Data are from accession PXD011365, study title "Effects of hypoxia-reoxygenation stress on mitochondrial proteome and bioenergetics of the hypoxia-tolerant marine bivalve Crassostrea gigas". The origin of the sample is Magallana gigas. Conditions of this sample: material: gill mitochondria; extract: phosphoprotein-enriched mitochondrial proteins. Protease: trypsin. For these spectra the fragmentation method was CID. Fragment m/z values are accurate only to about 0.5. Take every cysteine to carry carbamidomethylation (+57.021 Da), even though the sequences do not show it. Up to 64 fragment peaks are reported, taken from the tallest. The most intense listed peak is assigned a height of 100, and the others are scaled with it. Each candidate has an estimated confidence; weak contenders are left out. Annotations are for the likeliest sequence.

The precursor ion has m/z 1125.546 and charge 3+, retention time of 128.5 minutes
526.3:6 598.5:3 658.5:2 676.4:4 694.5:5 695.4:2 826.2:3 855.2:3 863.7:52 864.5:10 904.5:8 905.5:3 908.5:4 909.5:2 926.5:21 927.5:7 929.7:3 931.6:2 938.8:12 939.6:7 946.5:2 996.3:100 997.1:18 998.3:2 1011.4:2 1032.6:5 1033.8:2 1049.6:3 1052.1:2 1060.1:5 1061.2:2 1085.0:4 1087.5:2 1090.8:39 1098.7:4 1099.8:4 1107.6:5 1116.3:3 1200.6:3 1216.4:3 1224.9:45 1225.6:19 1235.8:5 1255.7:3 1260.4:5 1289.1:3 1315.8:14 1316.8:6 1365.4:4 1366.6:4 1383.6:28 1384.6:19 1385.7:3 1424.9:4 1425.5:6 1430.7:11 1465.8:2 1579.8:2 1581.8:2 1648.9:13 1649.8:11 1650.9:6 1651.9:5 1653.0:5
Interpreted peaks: [(526.3, "y5"), (694.5, "y7"), (904.5, "y9"), (1032.6, "y11"), (1315.8, "y13"), (658.5, "y13++"), (1430.7, "y14"), (863.7, "y17++"), (996.3, "y20++"), (1060.1, "y21++"), (1224.9, "y24++"), (1260.4, "y25++"), (1579.8, "y31++"), (926.5, "b9"), (1255.7, "b12"), (1383.6, "b13"), (1648.9, "b16"), (1235.8, "b24++"), (1424.9, "b28++"), (676.4, "y7-H2O"), (938.8, "y19-H2O++ or y19-NH3++"), (695.4, "y7 isotope"), (905.5, "y9 isotope"), (927.5, "b9 isotope"), (1316.8, "y13 isotope"), (1384.6, "b13 isotope"), (1649.8, "b16 isotope")]
Rank 1: SQPSDPWGAPMTQPPAPPTDPWGAPLPAPPGQK as its M+1 isotope
Confidence: 0.85
Modifications: none | Chemical formula: C154H225N39O45S | Calculated mass: 3372.6237 Da | Matched intensity: 67% | Cleavages seen: 12 of 32 | Observed mass: 3373.616 Da (M+1 peak) | Order not shown by the fragments: S1-Q2, P3-G8, P10-T12, P14-A16, P17-T19, P21-W22, G23-A24, P25-L26, P27-A28, P29-K33